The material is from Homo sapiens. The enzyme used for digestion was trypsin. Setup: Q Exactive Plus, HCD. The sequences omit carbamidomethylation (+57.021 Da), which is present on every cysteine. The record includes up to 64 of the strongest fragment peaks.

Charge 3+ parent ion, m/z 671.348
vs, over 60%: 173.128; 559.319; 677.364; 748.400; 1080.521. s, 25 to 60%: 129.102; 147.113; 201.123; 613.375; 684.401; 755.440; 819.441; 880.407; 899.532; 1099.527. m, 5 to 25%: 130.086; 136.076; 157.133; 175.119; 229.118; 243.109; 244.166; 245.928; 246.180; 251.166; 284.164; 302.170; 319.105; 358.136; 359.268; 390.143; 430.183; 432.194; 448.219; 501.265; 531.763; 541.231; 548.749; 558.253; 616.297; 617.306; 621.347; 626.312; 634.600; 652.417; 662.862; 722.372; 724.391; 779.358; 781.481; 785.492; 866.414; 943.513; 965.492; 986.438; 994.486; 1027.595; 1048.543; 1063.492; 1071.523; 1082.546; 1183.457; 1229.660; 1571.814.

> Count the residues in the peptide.
It contains 19 residues.

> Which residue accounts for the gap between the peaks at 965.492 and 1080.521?
Subtraction gives 115.029, which matches the residue mass of aspartate (D) (115.027).

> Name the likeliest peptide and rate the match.
SLTYKESGVDIAAGNM(+15.99)LVK (prob. 0.99)

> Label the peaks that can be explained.
129.102 -> y(1)-H2O, 130.086 -> y(1)-NH3, 136.076 -> immonium Y, 147.113 -> y(1), 173.128 -> a(2), 201.123 -> b(2), 229.118 -> internal DI, 243.109 -> internal AGN, 246.180 -> y(2), 302.170 -> b(3), 319.105 -> internal GNM(+15.99), 359.268 -> y(3), 390.143 -> internal AGNM(+15.99), 432.194 -> internal GNM(+15.99)L, 531.763 -> b(10)-H2O++, 677.364 -> y(6), 684.401 -> y(7)-CH4SO, 722.372 -> b(6), 748.400 -> y(7), 755.440 -> y(8)-CH4SO, 819.441 -> y(8), 965.492 -> b(9), 1063.492 -> b(10)-NH3, 1080.521 -> b(10)

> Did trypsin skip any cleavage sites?
Count: 1. Location: after K5.

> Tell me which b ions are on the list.
b2, b3, b6, b9 and b10.

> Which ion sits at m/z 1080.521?
mz=1080.521; ion=b(10); description=the first 10 residues (SLTYKESGVD), charge 1+